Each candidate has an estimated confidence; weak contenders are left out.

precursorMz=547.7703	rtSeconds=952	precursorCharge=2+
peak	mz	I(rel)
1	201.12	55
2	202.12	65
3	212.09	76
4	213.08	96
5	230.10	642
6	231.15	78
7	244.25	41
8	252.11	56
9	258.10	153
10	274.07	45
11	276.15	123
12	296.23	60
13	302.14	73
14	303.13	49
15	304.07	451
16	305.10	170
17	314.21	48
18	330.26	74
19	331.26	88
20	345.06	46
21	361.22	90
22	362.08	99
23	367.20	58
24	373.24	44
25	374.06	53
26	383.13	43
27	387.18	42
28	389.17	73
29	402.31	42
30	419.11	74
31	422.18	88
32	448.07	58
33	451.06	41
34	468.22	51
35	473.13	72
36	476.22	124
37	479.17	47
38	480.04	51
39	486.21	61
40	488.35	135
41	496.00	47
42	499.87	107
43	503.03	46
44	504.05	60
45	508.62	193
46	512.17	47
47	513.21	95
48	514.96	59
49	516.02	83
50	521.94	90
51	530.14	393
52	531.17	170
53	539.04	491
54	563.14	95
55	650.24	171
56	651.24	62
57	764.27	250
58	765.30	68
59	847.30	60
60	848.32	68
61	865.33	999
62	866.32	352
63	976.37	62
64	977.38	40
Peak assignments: y2 = 276.15, y3 = 389.17, y4 = 476.22, y5 = 563.14, y6 = 650.24, y7 = 764.27, y8 = 865.33, b2 = 230.10, b3 = 331.26, y2-H2O = 258.10, y8-H2O = 847.30, y8-NH3 = 848.32, y9-NH3 = 976.37, y9-H2O(2+) = 488.35, b2-H2O = 212.09, b2-NH3 = 213.08, b3-NH3 = 314.21, a2 = 202.12, parent-H2O(2+) = 539.04, y6 13C = 651.24, y7 13C = 765.30, y8 13C = 866.32, y9-NH3 13C = 977.38
Peptide: TQTNSSSIEK (0.99)
Precursor error: +0.8 ppm | Protein match: Penicillin-binding protein 1A/1B (ponA, P39793) | Location: 903-912 | Precursor neutral mass: 1093.526 Da | Order taken from the database: T1-Q2, E9-K10

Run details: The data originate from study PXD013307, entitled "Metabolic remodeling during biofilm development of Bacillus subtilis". Source species: Bacillus subtilis subsp. subtilis NCIB 3610 = ATCC 6051 = DSM 10. The sample: strain: NCIB 3610; material: pellicle biofilm cells; time: 28 h. The protein sample was treated with trypsin for digestion. For these spectra the fragmentation method was HCD. MS2 resolution: low (0.5 m/z tolerance).